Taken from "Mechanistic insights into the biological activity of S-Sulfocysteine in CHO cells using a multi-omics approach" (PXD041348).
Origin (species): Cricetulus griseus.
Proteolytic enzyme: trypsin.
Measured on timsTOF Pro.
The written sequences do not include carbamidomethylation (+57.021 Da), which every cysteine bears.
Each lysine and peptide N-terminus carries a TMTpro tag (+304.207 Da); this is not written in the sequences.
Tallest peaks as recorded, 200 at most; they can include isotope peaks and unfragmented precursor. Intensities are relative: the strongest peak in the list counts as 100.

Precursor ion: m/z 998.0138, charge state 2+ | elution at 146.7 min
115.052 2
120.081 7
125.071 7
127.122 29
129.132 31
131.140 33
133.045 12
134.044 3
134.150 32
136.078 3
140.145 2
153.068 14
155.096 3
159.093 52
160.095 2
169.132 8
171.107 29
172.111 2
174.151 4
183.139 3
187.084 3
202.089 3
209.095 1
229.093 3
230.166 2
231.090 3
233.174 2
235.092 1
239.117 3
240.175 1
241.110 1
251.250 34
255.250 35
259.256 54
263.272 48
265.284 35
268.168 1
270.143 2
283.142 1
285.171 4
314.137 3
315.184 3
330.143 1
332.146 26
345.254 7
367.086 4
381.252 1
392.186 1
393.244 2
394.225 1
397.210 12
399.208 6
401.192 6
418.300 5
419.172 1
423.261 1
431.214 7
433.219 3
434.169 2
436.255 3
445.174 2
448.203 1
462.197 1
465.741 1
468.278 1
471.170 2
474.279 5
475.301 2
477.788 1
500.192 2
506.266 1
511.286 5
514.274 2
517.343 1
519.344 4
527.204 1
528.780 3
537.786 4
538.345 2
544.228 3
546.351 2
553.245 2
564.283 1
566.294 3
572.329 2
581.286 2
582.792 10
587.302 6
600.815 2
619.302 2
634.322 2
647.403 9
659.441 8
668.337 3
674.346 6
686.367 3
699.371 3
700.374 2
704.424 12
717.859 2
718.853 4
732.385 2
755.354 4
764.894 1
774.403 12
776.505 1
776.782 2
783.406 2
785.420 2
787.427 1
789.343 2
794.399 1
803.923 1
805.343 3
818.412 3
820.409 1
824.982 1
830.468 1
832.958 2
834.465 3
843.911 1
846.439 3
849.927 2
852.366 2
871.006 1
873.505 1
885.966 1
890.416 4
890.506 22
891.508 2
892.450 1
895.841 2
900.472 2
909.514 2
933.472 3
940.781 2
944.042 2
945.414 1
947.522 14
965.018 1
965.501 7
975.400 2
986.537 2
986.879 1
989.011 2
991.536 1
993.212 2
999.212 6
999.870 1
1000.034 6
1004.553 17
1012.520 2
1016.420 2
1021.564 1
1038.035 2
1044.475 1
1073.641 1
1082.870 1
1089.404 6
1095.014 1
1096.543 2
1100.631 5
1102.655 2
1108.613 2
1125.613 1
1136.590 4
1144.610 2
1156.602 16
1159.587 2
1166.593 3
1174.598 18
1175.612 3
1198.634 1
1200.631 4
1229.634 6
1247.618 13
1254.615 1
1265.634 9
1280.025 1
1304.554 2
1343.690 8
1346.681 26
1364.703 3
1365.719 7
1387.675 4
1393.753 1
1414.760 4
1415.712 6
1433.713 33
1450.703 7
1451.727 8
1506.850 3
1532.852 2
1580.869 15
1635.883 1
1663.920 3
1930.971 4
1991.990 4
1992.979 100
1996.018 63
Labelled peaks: y2 +TD 235.092, y3 +P 332.146, y4 +V 431.214, b1 +L 418.300, b2 +T 519.344, b4 +GA 647.403, b5 +G 704.424, b6 +W 890.506, b7 +G 947.522, b8 +G 1004.553, b10 +CT 1265.634, b11 +V 1364.703, b12 +S 1451.727, y3-18 314.137, b8-18 986.537, b10-18 1247.618, b11-18 1346.681, b12-18 1433.713, p-18^2 989.011, W immonium 159.093, reporter ion 127.122, reporter ion 129.132, reporter ion 131.140, reporter ion 134.150, W immonium+i 160.095, b6+i 891.508
Shortlist:
- LTGAGWGGCTVSIVPTD	very high, 99%
Share of listed intensity explained: 30%
Backbone bonds with an ion: 13 of 16
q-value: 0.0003
Observed mass: 1994.013 Da
Order taken from the database: G3-A4, C9-T10, T16-D17